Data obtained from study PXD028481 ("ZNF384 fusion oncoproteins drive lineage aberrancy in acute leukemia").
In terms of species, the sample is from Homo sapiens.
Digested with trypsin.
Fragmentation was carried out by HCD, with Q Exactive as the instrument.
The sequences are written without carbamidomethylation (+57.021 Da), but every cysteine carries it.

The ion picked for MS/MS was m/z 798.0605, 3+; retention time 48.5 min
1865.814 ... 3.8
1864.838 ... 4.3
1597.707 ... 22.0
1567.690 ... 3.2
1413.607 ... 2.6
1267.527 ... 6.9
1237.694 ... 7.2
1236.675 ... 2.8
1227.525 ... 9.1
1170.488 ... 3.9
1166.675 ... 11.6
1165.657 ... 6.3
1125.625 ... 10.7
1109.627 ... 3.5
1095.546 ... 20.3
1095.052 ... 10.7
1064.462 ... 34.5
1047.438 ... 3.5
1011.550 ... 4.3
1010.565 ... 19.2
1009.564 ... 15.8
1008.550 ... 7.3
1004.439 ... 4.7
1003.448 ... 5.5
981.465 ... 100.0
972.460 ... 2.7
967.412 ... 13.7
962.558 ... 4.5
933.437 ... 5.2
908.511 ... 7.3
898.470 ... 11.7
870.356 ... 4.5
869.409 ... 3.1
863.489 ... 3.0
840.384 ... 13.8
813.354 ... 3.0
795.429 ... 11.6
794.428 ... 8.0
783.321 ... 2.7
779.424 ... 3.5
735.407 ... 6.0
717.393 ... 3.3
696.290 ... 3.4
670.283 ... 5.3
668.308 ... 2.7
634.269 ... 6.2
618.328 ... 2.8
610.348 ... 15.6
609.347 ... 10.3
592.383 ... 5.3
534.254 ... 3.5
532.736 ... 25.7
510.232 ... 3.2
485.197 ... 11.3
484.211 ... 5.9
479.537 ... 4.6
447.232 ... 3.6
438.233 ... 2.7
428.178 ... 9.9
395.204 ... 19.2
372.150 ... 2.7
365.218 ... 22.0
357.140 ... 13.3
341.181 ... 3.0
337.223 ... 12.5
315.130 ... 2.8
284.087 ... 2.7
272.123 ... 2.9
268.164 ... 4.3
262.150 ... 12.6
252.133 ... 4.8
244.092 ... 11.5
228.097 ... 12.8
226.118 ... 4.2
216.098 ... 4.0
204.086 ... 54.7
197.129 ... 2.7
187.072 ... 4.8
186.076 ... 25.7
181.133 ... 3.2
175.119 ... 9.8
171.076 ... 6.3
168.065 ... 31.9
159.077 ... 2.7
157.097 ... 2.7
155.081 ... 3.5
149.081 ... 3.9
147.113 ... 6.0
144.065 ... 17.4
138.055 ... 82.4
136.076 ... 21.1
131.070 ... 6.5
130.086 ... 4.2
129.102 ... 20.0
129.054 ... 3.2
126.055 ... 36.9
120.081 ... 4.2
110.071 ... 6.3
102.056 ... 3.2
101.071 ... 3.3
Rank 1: KVPPGLPSSVYPPSSGEDYGR with O-linked sugar of composition HexNAc1 (+203.079 Da) (unlocalised)
Posterior probability: 90%
Peak labels: imm. E = 102.056 | imm. Y = 136.076 | oxonium HexNAc fragment = 138.055 | oxonium HexNAc fragment = 144.065 | int. PG = 155.081 | int. GE-CO = 159.077 | oxonium HexNAc-2H2O = 168.065 | y1 = 175.119 | oxonium HexNAc-H2O = 186.076 | int. GE = 187.072 | int. VP = 197.129 | oxonium HexNAc = 204.086 | int. PPG = 252.133 | int. PGL = 268.164 | int. PSS = 272.123 | int. PPGL = 365.218 | y3 = 395.204 | y9^2 = 484.211 | y4 = 510.232 | y10^2 = 532.736 | int. PSSVY = 534.254 | b6 = 592.383 | y6 = 696.290 | y7 = 783.321 | b9 = 863.489 | y8 = 870.356 | b10 = 962.558 | y9 = 967.412 | y19-H2O^2 = 972.460 | y19^2 = 981.465 | y10-NH3 = 1047.438 | y10 = 1064.462 | Y0^2 = 1095.052 | Y0^2 13C = 1095.546 | b11 = 1125.625 | y11 = 1227.525 | y13 = 1413.607 | y15 = 1597.707 | y18 = 1864.838